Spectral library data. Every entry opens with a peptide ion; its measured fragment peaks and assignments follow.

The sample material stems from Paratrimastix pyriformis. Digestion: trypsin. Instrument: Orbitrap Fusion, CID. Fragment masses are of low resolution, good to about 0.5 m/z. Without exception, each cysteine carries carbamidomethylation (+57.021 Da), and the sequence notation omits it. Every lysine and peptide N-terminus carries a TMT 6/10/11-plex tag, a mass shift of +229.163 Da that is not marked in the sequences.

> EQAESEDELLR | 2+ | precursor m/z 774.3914
(230.1,4)
(331.3,9) a1
(338.3,4)
(358.2,14)
(359.3,20) b1
(376.3,6)
(401.4,17) y3
(459.3,4) a2
(471.3,19)
(487.2,26) b2
(512.2,6)
(530.3,86) a3 or y4
(531.2,11)
(542.3,5)
(558.2,12) b3
(570.4,39)
(641.4,18)
(645.3,22) y5
(659.3,7) a4
(674.2,11)
(675.7,4)
(687.3,42) b4
(702.2,4)
(708.8,6)
(717.4,12)
(726.2,10)
(741.4,12)
(742.3,54)
(744.6,9)
(746.2,6)
(749.6,6)
(753.5,6)
(754.8,6)
(756.4,27) b5-H2O or y6-H2O
(757.5,11)
(758.7,6)
(762.6,7)
(765.4,62) p-H2O^2
(807.6,10)
(861.4,27) y7
(875.5,5) a6
(903.5,29) b6
(917.6,5)
(990.4,10) y8
(1018.5,100) b7
(1020.1,4)
(1039.4,4)
(1061.5,18) y9
(1062.6,4) y9 13C
(1119.5,4) a8
(1147.5,35) b8
(1148.7,4) b8 13C
(1171.6,6) y10-H2O
(1172.7,9)
(1189.6,19) y10
(1260.7,13) b9
(1261.4,4)
(1318.7,9)
(1373.7,20) b10
(1389.7,9)
(1390.7,11)
(1391.8,26)
(1392.8,20)
(1393.8,9)
Estimated confidence: very strong

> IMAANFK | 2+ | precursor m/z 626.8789
(186.2,2)
(229.5,3)
(230.2,52)
(248.1,4)
(315.3,24) a1
(343.3,46) b1
(376.3,27) y1
(377.3,3) y1 13C
(446.3,5) a2
(474.3,45) b2
(489.3,6)
(517.2,6)
(523.3,16) y2
(544.6,3)
(545.3,34) b3
(546.4,5) b3 13C
(547.6,3)
(549.1,7)
(572.8,3)
(583.7,4)
(587.1,2)
(588.3,4) a4
(593.9,6)
(594.9,9)
(603.5,3)
(604.5,4)
(605.4,4)
(609.1,5)
(610.5,4)
(611.5,4)
(614.4,4)
(615.2,4)
(616.3,28) b4
(618.1,57) p-H2O^2
(619.2,4)
(620.2,7) y3-NH3
(637.4,26) y3
(644.0,3)
(677.3,3)
(695.1,3)
(702.3,3)
(706.3,3)
(708.3,38) y4
(722.4,3)
(729.4,3)
(730.3,19) b5
(731.5,4)
(752.9,3)
(779.4,56) y5
(849.3,3)
(861.7,2)
(877.4,13) b6
(878.5,2) b6 13C
(893.4,3) y6-NH3
(895.4,8)
(910.5,100) y6
(911.7,8)
(1023.6,24)
(1080.7,7)
(1094.6,11)
(1095.6,12)
(1096.6,8)
(1097.6,88)
(1098.7,31)
Estimated confidence: very strong

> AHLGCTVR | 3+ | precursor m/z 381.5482
(158.1,2)
(171.2,4)
(175.1,10) y1
(205.7,18)
(219.6,15) b2^2
(230.2,5)
(262.1,4)
(268.2,6)
(274.1,3) y2
(276.3,11) b3^2
(288.2,2)
(298.9,2)
(301.3,8) b1
(303.8,2)
(304.7,22) b4^2
(305.4,3)
(313.3,3)
(331.3,2)
(339.4,6)
(344.2,5)
(345.3,8)
(346.7,3)
(351.0,6)
(352.1,3)
(353.2,44) y6^2
(353.9,5)
(354.6,2)
(359.7,6)
(360.5,86)
(361.9,3)
(363.2,2)
(365.1,9)
(366.4,3)
(367.2,2)
(369.1,3)
(369.8,2)
(370.6,8)
(372.6,11)
(375.6,36) p-H2O^3
(410.3,7) a2
(414.3,2)
(426.1,5)
(427.0,3)
(435.3,3)
(437.2,3)
(438.3,100) b2
(439.3,11) b2 13C
(441.4,2)
(458.3,4)
(474.3,2)
(475.9,4)
(484.9,10) b7^2
(494.0,9)
(535.2,26) y4
(536.3,4) y4 13C
(551.3,3) b3
(587.3,2)
(588.4,4)
(592.2,57) y5
(593.4,8) y5 13C
(606.1,2)
(607.3,2)
(608.2,3) b4
(705.4,7) y6
Estimated confidence: very strong